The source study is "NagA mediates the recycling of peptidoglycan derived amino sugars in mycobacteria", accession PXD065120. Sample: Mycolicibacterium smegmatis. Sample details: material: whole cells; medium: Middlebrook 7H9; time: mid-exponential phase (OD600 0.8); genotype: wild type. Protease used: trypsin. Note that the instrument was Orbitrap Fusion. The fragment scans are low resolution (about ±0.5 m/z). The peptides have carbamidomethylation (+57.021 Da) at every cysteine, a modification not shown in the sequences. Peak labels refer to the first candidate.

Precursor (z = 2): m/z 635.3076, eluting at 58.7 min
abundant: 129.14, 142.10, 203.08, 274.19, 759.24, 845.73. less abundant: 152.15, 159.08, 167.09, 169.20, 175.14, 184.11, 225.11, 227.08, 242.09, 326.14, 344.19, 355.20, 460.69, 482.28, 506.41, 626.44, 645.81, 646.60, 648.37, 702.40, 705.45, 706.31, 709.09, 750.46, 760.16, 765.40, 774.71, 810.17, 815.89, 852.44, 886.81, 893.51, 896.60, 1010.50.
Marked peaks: 175.14 [y1+], 274.19 [y2+], 648.37 [y6+], 705.45 [y7+], 852.44 [y8+], 1010.50 [y10+], 242.09 [b2-H2O+], 344.19 [b3-NH3+ or y3-NH3+], 626.44 [precursor-H2O++]
Suggested sequence: QMTGFGGMVSVR (99%)
Mass error: +0.1 ppm | Source protein: Cystathionine gamma-synthase (metB, I7GDT7) | Location: 298-309 | Residues the ladder does not order: Q1-M2, T3-G4, G7-S10